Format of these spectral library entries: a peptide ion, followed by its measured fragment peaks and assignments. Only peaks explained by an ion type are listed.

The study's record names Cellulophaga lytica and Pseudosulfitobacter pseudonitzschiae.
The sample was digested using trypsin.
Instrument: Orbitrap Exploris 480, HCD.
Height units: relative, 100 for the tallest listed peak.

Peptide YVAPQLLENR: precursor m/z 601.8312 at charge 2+
101.071[4] "immonium Q";
136.076[30] "immonium Y";
141.103[2] "AP-CO internal";
169.098[3] "AP internal";
175.119[4] "y1";
198.124[3] "PQ-CO internal";
199.180[7] "LL-CO internal";
226.119[15] "PQ internal";
227.177[3] "LL internal";
235.144[65] "a2";
263.139[51] "b2";
289.161[10] "y2";
297.156[3] "APQ internal";
334.176[8] "b3";
339.203[4] "PQL internal";
377.715[5] "y6-H2O++";
378.210[2] "y6-NH3++";
386.720[1] "y6++";
410.239[3] "APQL internal";
418.205[9] "y3";
426.732[14] "y7-NH3++";
435.246[83] "y7++";
452.286[2] "PQLL internal";
470.764[17] "y8++";
531.289[21] "y4";
581.334[2] "PQLLE internal";
644.373[37] "y5";
755.405[5] "y6-NH3";
772.432[23] "y6";
852.458[4] "y7-NH3";
869.485[100] "y7";
922.506[1] "y8-H2O";
923.490[1] "y8-NH3";
940.521[64] "y8";
1039.586[5] "y9"
Chance of being right: 0.99

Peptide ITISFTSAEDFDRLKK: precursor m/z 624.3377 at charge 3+
120.081[15] "immonium F";
129.102[32] "y1-H2O";
130.087[6] "y1-NH3";
147.113[12] "y1";
187.144[69] "a2";
197.128[21] "b2-H2O";
201.123[7] "IS internal";
207.113[11] "SF-CO internal";
215.139[54] "b2";
235.109[8] "SF internal";
275.208[5] "y2";
284.162[4] "TIS-H2O internal";
302.169[6] "TIS internal";
310.213[13] "b3-H2O";
318.144[5] "SFT-H2O internal";
336.155[6] "SFT internal";
544.394[12] "y4";
561.304[5] "y9++";
604.816[12] "y10++";
655.341[34] "y11++";
719.874[4] "y12-H2O++";
728.875[39] "y12++";
763.385[13] "y13-H2O++";
763.887[14] "y13-H2O++ M+1";
772.392[100] "y13++";
806.491[13] "y6";
819.926[9] "y14-H2O++";
820.428[10] "y14-NH3++";
828.934[77] "y14++";
870.454[7] "y15-H2O++";
879.460[48] "y15++";
921.517[13] "y7";
1050.559[16] "y8";
1121.593[15] "y9";
1208.633[21] "y10";
1309.680[16] "y11";
1543.769[5] "y13"
Chance of being right: 0.99